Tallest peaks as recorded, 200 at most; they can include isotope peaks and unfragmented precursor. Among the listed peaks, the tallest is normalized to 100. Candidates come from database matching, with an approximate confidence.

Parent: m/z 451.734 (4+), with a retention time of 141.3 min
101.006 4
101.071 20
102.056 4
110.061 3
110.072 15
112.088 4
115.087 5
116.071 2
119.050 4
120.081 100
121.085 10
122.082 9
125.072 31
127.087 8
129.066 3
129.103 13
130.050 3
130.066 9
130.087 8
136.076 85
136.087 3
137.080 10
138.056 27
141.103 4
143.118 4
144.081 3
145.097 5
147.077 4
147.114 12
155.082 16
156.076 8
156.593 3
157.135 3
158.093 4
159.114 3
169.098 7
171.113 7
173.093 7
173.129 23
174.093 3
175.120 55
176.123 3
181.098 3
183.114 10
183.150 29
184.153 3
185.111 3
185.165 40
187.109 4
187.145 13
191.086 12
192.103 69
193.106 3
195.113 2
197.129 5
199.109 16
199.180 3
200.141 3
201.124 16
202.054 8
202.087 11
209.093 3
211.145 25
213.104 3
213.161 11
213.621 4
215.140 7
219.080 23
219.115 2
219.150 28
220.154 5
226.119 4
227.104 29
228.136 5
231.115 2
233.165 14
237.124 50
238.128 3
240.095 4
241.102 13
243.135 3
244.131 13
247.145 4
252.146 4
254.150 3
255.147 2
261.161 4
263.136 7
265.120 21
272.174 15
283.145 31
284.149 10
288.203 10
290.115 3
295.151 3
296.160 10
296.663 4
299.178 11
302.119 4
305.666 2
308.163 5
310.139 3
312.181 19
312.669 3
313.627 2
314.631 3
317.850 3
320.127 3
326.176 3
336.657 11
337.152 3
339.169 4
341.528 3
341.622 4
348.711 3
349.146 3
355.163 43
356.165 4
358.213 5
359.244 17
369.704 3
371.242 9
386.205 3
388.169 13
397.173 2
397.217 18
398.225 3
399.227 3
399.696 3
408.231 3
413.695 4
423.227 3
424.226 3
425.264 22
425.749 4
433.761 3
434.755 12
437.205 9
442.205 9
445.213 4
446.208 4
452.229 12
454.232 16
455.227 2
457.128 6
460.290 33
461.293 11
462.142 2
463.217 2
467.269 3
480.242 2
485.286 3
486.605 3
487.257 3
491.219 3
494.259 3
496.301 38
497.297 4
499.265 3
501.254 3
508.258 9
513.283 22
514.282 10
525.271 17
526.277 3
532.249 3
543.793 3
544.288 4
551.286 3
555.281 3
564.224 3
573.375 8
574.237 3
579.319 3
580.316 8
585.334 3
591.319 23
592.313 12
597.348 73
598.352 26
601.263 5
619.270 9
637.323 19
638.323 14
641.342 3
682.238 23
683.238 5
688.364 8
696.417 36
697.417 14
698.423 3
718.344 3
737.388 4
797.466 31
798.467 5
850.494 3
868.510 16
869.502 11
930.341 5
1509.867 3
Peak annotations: [(175.120, "y1 +R"), (312.181, "y2 +H"), (156.593, "y2^2"), (425.264, "y3 +L"), (496.301, "y4 +A"), (597.348, "y5 +T"), (299.178, "y5^2"), (696.417, "y6 +V"), (348.711, "y6^2"), (797.466, "y7 +T"), (868.510, "y8 +A"), (434.755, "y8^2"), (543.793, "y10^2 +AM[Oxidation]"), (265.120, "b2 +YT"), (491.219, "b4 +PE"), (619.270, "b5 +Q"), (718.344, "b6 +V"), (158.093, "y1-NH3"), (295.151, "y2-NH3"), (580.316, "y5-NH3"), (850.494, "y8-H2O"), (425.749, "y8-H2O^2"), (499.265, "y9-H2O^2"), (601.263, "b5-H2O"), (237.124, "a2"), (302.119, "int. M[Oxidation]AT-H2O"), (320.127, "int. M[Oxidation]AT"), (337.152, "int. PEQ-H2O"), (355.163, "int. PEQ"), (446.208, "int. QVAM[Oxidation]"), (454.232, "int. PEQV"), (525.271, "int. PEQVA"), (101.071, "Imm-Q"), (102.056, "Imm-E"), (110.072, "Imm-H"), (112.088, "Imm-R-NH3"), (136.076, "Imm-Y"), (137.080, "Imm-Y iso1"), (176.123, "y1 iso1"), (238.128, "a2 iso1"), (356.165, "int. PEQ iso1"), (526.277, "int. PEQVA iso1"), (598.352, "y5 iso1"), (697.417, "y6 iso1"), (698.423, "y6 iso2"), (798.467, "y7 iso1")]
Likeliest peptide: YTPEQVAM[Oxidation]ATVTALHR 0.99
Monoisotopic mass: 1802.8985 Da; Explained intensity: 35%; Bonds covered: 12 of 15; Measured neutral mass: 1802.907 Da

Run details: The analysed material came from Homo sapiens. Conditions of this sample: method: Q Exactive, LC-MS/MS. Digestion protease: trypsin. The spectra were recorded with HCD fragmentation.